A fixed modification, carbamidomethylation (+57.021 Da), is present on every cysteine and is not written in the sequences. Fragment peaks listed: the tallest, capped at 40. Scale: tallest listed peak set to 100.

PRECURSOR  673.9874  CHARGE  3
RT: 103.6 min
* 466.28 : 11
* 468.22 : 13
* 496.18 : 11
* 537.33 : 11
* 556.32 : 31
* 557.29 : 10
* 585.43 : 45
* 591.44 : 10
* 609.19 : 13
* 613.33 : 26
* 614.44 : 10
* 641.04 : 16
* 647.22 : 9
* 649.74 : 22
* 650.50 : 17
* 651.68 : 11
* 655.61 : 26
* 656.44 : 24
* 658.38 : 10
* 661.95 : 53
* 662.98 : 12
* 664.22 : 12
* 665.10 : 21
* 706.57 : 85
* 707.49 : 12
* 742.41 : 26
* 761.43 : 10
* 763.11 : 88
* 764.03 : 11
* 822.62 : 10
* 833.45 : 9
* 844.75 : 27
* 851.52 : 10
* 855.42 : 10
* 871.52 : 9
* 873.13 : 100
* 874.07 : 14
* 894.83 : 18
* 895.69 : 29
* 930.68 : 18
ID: CDGYILEGKELEFYQR
Estimated probability: 99%
Other candidates: none close
PTMs: only the fixed ones | Elemental formula: C90H134N22O29S | Precursor error: -0.2 ppm | Explained intensity: 56% | Bond coverage: 11 of 15
Ions assigned: [(873.13, "y(14)++"), (763.11, "y(12)++"), (706.57, "y(11)++"), (585.43, "y(9)++"), (844.75, "y(13)++"), (613.33, "y(4)"), (742.41, "y(5)"), (649.74, "y(10)++"), (930.68, "y(15)++"), (609.19, "b(5)"), (496.18, "b(4)"), (466.28, "y(3)"), (614.44, "y(4) M+1"), (851.52, "b(7)"), (855.42, "y(6)"), (833.45, "b(7)-H2O")]

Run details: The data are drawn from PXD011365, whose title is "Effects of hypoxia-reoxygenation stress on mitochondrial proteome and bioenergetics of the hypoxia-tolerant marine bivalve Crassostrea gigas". The sample derives from Magallana gigas. Experimental condition: material: gill mitochondria; extract: phosphoprotein-enriched mitochondrial proteins. Peptides were produced with trypsin as the protease. Peptide fragmentation: CID. Fragment masses are of low resolution, good to about 0.5 m/z.